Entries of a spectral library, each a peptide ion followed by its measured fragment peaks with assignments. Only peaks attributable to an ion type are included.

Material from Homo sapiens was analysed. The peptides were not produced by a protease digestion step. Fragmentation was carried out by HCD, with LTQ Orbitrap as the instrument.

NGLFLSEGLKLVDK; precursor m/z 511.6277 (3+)
(120.080 100) <imm(F)>
(129.102 51) <y1-H2O>
(144.076 19) <a2>
(147.112 17) <y1>
(172.071 41) <b2>
(262.139 22) <y2>
(285.155 34) <b3>
(494.786 60) <y9²⁺>
(551.328 44) <y10²⁺>
(624.861 42) <y11²⁺>
(772.490 27) <y7>
(901.531 19) <y8>
(988.564 63) <y9>
Match confidence: secure, 99%

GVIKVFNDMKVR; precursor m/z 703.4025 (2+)
(112.086 5) <imm(R-NH3)>
(120.080 15) <imm(F)>
(129.102 100) <a2>
(157.096 6) <b2>
(175.118 6) <y1>
(242.185 11) <a3>
(497.343 5) <b5>
(533.325 7) <y4>
(568.813 10) <y9²⁺>
(762.392 7) <y6>
(909.458 33) <y7>
(1008.526 35) <y8>
(1136.624 14) <y9>
Match confidence: secure, 99%